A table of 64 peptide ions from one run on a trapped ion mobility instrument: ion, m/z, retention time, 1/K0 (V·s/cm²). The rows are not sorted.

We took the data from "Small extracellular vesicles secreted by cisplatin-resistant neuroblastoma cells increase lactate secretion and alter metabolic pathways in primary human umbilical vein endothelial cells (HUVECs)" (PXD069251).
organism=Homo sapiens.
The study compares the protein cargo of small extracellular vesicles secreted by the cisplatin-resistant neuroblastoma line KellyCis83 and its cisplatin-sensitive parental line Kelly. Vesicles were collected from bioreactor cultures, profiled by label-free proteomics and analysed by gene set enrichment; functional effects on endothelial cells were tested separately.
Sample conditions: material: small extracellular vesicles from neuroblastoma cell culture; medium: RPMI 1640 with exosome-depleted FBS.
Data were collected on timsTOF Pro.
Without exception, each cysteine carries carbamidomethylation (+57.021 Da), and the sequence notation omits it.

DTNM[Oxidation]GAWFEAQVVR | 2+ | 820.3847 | 37.6 min | 1.019
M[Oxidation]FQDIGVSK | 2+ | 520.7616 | 19.0 min | 0.831
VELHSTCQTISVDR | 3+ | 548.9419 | 18.6 min | 0.791
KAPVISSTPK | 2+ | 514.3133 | 10.0 min | 0.869
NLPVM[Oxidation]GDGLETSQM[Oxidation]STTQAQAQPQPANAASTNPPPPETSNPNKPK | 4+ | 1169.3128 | 24.5 min | 1.150
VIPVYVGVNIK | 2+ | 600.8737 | 36.7 min | 0.939
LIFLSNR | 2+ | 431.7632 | 30.4 min | 0.802
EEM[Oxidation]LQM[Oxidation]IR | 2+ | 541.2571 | 15.2 min | 0.856
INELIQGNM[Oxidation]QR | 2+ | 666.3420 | 17.2 min | 0.933
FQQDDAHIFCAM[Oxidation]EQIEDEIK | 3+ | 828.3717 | 37.4 min | 0.931
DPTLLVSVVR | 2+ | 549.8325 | 38.9 min | 0.861
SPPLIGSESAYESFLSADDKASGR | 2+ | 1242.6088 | 40.2 min | 1.366
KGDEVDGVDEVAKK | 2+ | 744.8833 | 11.3 min | 0.978
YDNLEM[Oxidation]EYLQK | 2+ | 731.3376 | 26.8 min | 0.983
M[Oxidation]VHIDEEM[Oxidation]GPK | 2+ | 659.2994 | 11.5 min | 0.937
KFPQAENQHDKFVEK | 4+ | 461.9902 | 11.3 min | 0.754
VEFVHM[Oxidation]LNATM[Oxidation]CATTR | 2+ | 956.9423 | 22.9 min | 1.125
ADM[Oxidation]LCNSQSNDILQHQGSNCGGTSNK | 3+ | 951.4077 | 17.7 min | 0.983
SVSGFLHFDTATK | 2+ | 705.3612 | 31.1 min | 0.989
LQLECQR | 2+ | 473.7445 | 13.8 min | 0.804
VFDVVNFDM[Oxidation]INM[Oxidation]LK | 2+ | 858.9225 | 46.1 min | 1.060
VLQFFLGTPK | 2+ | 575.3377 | 41.5 min | 0.886
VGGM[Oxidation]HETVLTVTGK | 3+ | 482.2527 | 16.3 min | 0.760
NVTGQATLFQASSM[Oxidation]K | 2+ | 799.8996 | 24.1 min | 1.050
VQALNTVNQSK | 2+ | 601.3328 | 12.8 min | 0.892
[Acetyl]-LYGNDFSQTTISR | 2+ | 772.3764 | 33.5 min | 1.004
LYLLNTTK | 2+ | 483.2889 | 27.3 min | 0.845
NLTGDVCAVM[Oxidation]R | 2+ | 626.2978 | 20.1 min | 0.899
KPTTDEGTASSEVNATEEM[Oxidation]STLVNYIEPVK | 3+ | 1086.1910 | 38.0 min | 1.065
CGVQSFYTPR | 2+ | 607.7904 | 23.3 min | 0.886
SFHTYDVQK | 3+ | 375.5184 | 12.1 min | 0.707
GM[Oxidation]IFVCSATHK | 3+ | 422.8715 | 14.4 min | 0.742
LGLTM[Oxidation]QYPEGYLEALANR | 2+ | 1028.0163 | 46.2 min | 1.182
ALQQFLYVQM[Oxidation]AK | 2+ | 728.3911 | 34.0 min | 1.052
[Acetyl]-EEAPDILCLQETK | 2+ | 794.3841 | 39.9 min | 1.015
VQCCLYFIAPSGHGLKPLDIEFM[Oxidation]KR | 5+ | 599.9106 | 40.3 min | 0.881
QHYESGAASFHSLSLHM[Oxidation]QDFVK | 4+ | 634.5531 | 25.9 min | 0.899
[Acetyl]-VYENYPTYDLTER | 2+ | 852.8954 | 36.5 min | 1.046
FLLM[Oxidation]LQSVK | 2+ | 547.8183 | 37.5 min | 0.861
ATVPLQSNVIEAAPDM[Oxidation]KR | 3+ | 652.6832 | 25.9 min | 0.908
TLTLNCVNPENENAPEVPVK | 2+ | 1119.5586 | 34.1 min | 1.222
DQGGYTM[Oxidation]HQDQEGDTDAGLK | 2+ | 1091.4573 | 13.7 min | 1.156
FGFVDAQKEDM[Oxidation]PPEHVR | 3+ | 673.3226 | 21.9 min | 0.907
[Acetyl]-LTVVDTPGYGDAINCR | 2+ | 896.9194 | 36.6 min | 1.061
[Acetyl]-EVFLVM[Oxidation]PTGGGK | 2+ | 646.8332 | 38.0 min | 0.922
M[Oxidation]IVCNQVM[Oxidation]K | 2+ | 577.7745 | 11.4 min | 0.878
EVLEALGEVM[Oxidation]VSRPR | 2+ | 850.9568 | 31.3 min | 1.124
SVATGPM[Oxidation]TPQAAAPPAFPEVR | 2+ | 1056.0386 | 32.7 min | 1.194
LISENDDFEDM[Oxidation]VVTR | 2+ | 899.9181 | 30.8 min | 1.082
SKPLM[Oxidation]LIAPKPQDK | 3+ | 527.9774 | 17.0 min | 0.843
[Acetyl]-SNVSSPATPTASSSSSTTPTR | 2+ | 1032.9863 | 17.4 min | 1.166
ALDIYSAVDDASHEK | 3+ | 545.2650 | 30.8 min | 0.859
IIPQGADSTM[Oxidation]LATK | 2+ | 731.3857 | 20.7 min | 0.997
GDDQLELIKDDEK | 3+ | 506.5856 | 23.0 min | 0.809
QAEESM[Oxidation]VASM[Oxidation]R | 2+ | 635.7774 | 9.6 min | 0.901
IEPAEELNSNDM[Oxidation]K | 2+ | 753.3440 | 17.7 min | 0.992
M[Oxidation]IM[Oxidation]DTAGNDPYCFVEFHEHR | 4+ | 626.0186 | 29.7 min | 0.838
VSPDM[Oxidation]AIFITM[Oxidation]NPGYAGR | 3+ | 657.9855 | 35.7 min | 0.897
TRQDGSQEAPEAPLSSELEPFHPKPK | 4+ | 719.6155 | 26.7 min | 0.919
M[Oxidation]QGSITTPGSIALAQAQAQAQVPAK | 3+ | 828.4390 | 35.1 min | 1.046
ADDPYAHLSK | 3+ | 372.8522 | 13.3 min | 0.719
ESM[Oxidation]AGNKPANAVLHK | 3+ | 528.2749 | 9.4 min | 0.808
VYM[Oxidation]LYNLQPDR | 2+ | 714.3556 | 31.0 min | 0.977
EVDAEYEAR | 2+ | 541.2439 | 12.5 min | 0.876